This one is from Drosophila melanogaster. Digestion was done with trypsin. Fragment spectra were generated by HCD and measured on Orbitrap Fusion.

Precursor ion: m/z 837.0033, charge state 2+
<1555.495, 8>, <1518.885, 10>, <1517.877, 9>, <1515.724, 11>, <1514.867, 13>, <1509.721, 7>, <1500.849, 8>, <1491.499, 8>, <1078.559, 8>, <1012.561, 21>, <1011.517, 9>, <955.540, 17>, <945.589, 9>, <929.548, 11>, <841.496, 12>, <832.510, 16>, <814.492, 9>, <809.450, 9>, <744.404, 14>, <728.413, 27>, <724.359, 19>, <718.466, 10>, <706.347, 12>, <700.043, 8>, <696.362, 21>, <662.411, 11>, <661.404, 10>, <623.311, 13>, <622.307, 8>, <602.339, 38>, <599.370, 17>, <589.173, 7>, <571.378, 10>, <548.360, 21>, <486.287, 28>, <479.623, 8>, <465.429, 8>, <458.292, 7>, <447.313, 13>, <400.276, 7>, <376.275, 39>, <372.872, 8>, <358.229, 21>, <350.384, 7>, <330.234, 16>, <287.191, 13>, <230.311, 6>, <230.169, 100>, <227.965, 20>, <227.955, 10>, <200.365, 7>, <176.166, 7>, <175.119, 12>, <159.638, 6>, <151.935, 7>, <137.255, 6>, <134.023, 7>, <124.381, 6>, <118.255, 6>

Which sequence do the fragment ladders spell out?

The uncharged mass of the precursor at m/z 837.0033 (2+) is 1671.992 Da.

y ions in order from the C-terminus, measured from water plus a proton (19.018):
y1 376.275: +357.257 = K(+229.16)
y2 447.313: +71.038 = A
y3 548.360: +101.047 = T
y5 718.466: +170.106 = maybe A + V, or G + L/I; order not shown
y6 832.510: +114.044 = N
y7 945.589: +113.079 = L/I
Spacing between the final y ion and MH+: 727.41 = a stretch of undetermined residues

In the b series, reading runs from the N-terminus and begins at a proton (1.007):
b1 358.229: +357.222 = Q with the terminal +229.16
b2 486.287: +128.058 = Q
b3 599.370: +113.083 = L/I
b4 728.413: +129.043 = E
b5 841.496: +113.083 = L/I
b6 955.540: +114.044 = N
b7 1012.561: +57.021 = G

Across the two ladders, b 1012.561 to the complement of y 548.360: 113.09 = L/I

[TMT6plex]-QQIELNGITAK[TMT6plex], calculated mass 1671.993 Da, is the peptide that was matched. The mass differences alone cannot distinguish L from I.

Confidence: very high
Matched peaks: 376.275 [y1]; 447.313 [y2]; 548.360 [y3]; 718.466 [y5]; 832.510 [y6]; 945.589 [y7]; 358.229 [b1]; 486.287 [b2]; 599.370 [b3]; 728.413 [b4]; 841.496 [b5]; 955.540 [b6]; 1012.561 [b7]; 814.492 [y6-H2O]; 330.234 [a1]; 458.292 [a2]; 571.378 [a3]; 230.169 [cleaved tag]